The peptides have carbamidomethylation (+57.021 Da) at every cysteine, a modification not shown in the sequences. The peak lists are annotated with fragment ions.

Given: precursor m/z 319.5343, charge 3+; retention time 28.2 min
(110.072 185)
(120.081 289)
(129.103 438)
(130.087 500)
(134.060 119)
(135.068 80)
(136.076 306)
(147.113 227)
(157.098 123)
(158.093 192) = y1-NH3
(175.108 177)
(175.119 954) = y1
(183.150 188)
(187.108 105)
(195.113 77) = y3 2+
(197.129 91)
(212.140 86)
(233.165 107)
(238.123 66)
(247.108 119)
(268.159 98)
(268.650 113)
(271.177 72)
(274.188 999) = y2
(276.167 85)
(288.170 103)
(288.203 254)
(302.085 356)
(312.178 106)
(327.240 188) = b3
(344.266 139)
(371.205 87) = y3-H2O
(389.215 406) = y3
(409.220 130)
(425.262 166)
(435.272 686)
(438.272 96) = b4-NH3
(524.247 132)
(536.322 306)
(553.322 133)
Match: KVVQLDVR - 99%
Elemental formula: C42H77N13O12; Theoretical neutral mass: 955.5815 Da; Explained intensity: 33%; Bonds covered: 4 of 7; From protein: Apoptosis-inducing factor 1, mitochondrial (AIFM1, O95831); Protein positions: 232-239; Species: Homo sapiens; Precursor neutral mass: 955.581 Da

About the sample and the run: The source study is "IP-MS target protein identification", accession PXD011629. Experimental condition: material: SDS-PAGE gel band of immunoprecipitate; treatment: immunoprecipitation with monoclonal antibody; extract: antibody pull-down, in-gel digest. Protease: trypsin. Fragmentation: HCD.